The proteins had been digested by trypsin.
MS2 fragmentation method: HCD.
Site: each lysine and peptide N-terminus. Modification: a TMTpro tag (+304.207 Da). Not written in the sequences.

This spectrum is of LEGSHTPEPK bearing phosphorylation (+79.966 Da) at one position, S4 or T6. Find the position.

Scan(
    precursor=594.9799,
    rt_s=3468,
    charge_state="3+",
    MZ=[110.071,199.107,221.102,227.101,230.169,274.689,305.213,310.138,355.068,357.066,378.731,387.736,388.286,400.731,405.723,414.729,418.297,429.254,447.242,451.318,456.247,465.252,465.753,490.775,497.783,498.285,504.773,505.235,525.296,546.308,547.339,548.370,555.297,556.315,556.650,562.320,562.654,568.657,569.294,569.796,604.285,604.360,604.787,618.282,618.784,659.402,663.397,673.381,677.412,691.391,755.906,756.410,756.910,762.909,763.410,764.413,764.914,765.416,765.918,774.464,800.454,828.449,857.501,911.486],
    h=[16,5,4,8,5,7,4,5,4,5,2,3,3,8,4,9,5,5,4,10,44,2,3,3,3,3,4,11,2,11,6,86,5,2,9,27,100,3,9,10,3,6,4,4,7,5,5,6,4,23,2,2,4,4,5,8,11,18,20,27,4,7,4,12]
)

Result: site T6, LEGSHT(ph)PEPK. Modification at T6 explains b5++ at 414.729, b4 at 691.391 and b5 at 828.449; modification at S4 does not.

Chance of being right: 0.99
Ion assignments:
110.071 H immonium
199.107 int. PE-CO
227.101 int. PE
274.689 y2++
305.213 tag ion
378.731 y4-H2O++
387.736 y4++
405.723 b5-H2O++
414.729 b5++
418.297 b1
429.254 y5-H3PO4++
451.318 y1
456.247 b6-H3PO4++
497.783 y6-H3PO4++
498.285 y6-H3PO4++ M+1
504.773 b7-H3PO4++
505.235 b6++
547.339 b2
548.370 y2
562.320 prec-H3PO4+++
569.294 b8-H3PO4++
569.796 b8-H3PO4++ M+1
604.360 b3
618.282 b8++
659.402 y3-H2O
663.397 a4
673.381 b4-H2O
677.412 y3
691.391 b4
774.464 y4
800.454 a5
828.449 b5
857.501 y5-H3PO4
911.486 b6-H3PO4